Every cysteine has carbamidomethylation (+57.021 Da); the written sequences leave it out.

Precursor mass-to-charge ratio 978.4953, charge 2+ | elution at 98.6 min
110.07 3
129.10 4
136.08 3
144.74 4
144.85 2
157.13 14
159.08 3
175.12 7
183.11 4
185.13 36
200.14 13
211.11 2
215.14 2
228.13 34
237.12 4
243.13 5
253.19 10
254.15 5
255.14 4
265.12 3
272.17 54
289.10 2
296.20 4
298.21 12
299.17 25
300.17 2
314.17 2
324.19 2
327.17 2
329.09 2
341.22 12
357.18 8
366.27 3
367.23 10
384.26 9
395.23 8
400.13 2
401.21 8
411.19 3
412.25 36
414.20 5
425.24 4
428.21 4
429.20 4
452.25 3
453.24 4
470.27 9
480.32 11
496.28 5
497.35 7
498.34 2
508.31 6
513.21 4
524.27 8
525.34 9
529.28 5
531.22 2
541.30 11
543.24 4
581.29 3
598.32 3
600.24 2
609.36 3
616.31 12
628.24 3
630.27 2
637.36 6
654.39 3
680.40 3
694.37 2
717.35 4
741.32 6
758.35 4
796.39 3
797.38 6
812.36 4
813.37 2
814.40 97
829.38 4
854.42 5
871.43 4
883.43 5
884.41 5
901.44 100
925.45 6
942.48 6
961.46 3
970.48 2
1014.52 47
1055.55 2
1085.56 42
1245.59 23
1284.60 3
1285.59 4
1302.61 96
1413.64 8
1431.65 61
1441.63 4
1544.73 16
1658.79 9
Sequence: IALNLEGCALSPTSQEPR - 99%
Modifications: only the fixed ones; Chemical formula: C82H138N24O29S; Precursor mass error: -1.1 ppm; Backbone bonds with an ion: 16 of 17; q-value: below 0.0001; Protein match: Opioid growth factor receptor (Ogfr, Q99PG2); Location: 393-410; Species: Mus musculus
What each peak is: 157.13 is a2, 175.12 is y1, 185.13 is b2, 200.14 is int(LN-28), 215.14 is int(LE-28), 228.13 is int(LN), 243.13 is int(LE), 255.14 is y2-17, 272.17 is y2, 289.10 is int(GCA), 298.21 is b3, 299.17 is int(ALN), 341.22 is int(LNL), 357.18 is int(NLE), 384.26 is a4, 395.23 is b4-17, 401.21 is y3, 412.25 is b4, 414.20 is int(NLEG), 508.31 is b5-17, 525.34 is b5, 529.28 is y4, 543.24 is int(PTSQE), 616.31 is y5, 637.36 is b6-17, 694.37 is b7-17, 717.35 is y6, 796.39 is y7-18, 797.38 is y7-17, 814.40 is y7, 871.43 is b8, 883.43 is y8-18, 884.41 is y8-17, 901.44 is y8, 925.45 is b9-17, 942.48 is b9, 1014.52 is y9, 1055.55 is b10, 1085.56 is y10, 1245.59 is y11, 1284.60 is y12-18, 1285.59 is y12-17, 1302.61 is y12, 1413.64 is y13-18, 1431.65 is y13, 1544.73 is y14, 1658.79 is y15

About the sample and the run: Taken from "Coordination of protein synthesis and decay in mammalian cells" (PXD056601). Source species: Mus musculus. Protease used: trypsin. The peptide ions were fragmented by HCD; the mass spectrometer was Orbitrap Exploris 480.